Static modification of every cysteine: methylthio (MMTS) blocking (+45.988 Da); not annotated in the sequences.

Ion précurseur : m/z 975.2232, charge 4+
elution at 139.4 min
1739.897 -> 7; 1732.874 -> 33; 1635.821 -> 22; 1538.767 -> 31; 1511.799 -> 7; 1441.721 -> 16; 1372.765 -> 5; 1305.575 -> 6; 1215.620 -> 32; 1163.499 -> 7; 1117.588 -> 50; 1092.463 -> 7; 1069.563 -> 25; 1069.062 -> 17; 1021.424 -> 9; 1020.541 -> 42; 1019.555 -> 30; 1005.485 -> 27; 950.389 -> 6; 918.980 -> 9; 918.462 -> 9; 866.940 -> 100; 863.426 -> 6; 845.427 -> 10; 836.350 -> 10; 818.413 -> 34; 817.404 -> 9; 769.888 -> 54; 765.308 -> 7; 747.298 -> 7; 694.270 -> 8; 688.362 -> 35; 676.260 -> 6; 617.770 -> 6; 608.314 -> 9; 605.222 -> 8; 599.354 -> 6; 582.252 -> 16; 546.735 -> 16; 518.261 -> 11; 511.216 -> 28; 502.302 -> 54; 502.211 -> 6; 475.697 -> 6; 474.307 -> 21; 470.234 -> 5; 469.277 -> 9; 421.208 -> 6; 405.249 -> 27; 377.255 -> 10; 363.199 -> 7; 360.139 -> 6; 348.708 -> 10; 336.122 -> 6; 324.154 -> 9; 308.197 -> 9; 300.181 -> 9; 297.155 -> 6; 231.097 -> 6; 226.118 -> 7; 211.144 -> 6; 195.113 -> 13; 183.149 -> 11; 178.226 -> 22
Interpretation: SM(+15.99)TSEAAAANAAAAATEEPPPPLPPPPEPISTEPVETSR (99%)
Precursor mass error: +0.3 ppm; Explained intensity: 75%; Bonds covered: 21 of 38; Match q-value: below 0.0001; Protein match: Nuclear receptor corepressor 1 (Ncor1, Q60974); Position in protein: 588-626; Protein's organism: Mus musculus; Neutral mass: 3896.864 Da
Fragment annotation: y3 +TSR at 363.199, y6 +PVE at 688.362, y7 +E at 817.404, y9 +ST at 1005.485, y11 +PI at 1215.620, y11++ at 608.314, y13 +PE at 1441.721, y14 +P at 1538.767, y14++ at 769.888, y15 +P at 1635.821, y15++ at 818.413, y16 +P at 1732.874, y16++ at 866.940, y19++ +PPL at 1020.541, y20++ +P at 1069.062, y21++ +P at 1117.588, b3 +SM(+15.99)T at 336.122, b7 at 694.270, b8 +A at 765.308, b9 +A at 836.350, b10 +N at 950.389, b11 +A at 1021.424, b12 +A at 1092.463, b13 +A at 1163.499, b15 +AA at 1305.575, b6-H2O at 605.222, b7-H2O at 676.260, b8-H2O at 747.298, int(PL-CO) at 183.149, int(PP) at 195.113, int(PL) at 211.144, int(TE) at 231.097, int(PPL) at 308.197, int(EPP) at 324.154, int(TEE) at 360.139, int(PPPL) at 405.249, int(EPPP) at 421.208, int(PPPPL) at 502.302, int(PPPPE) at 518.261, int(PPPPLP) at 599.354, y20++ 13C at 1069.563

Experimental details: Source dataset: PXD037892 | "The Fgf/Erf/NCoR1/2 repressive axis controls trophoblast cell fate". Material from Mus musculus was analysed. The proteins underwent trypsin digestion. Method used for fragmentation: HCD.